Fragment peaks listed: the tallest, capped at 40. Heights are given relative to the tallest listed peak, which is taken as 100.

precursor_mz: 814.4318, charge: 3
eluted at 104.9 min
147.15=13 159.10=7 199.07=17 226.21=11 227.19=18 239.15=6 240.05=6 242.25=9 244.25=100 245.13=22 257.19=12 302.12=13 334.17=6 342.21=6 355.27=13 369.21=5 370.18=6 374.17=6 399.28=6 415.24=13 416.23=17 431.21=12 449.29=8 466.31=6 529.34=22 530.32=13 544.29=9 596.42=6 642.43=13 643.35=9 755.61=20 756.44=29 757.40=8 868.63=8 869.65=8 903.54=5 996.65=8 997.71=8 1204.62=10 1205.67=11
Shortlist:
1. ILDEE[Carbamidomethyl]VFEGDIQQLLIIGDPK (outside chance)
2. ILDE[Carbamidomethyl]EVFEGDIQQLLIIGDPK (outside chance)
3. [Carbamidomethyl]-ILDEEVFEGDIQQLLIIGDPK (outside chance)
4. ILD[Carbamidomethyl]EEVFEGDIQQLLIIGDPK (outside chance)
Neutral mass: 2440.274 Da
Fragment annotation for the first candidate: 147.15: y(1), 244.25: y(2), 416.23: y(4), 529.34: y(5), 642.43: y(6), 755.61: y(7), 868.63: y(8), 996.65: y(9), 227.19: b(2), 756.44: b(6), 903.54: b(7), 1204.62: b(10), 226.21: y(2)-H2O, 399.28: y(4)-NH3, 757.40: b(6) isotope

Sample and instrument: Protease for the digest: trypsin. Method used for fragmentation: HCD. Fragments were measured at unit resolution, so match them within 0.5 m/z.